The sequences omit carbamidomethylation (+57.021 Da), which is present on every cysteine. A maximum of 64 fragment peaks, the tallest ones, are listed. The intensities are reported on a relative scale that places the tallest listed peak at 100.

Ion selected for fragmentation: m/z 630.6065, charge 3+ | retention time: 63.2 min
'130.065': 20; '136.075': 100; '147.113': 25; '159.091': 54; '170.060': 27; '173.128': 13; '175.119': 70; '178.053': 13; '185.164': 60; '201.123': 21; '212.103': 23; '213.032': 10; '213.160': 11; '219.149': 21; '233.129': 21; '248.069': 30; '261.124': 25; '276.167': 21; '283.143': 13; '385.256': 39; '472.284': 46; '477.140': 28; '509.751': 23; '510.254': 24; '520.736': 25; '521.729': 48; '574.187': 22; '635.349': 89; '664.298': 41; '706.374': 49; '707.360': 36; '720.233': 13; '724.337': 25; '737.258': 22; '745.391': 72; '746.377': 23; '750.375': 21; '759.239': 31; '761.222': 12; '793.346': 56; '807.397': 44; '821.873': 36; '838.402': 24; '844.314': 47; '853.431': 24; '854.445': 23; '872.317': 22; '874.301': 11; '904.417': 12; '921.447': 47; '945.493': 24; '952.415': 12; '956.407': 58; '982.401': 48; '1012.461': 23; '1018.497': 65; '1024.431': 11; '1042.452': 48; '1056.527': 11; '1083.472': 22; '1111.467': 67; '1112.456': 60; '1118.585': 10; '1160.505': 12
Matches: unassigned

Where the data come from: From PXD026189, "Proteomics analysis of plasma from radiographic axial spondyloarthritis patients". Species: Homo sapiens. The digesting enzyme was trypsin. MS/MS acquired on Q Exactive HF.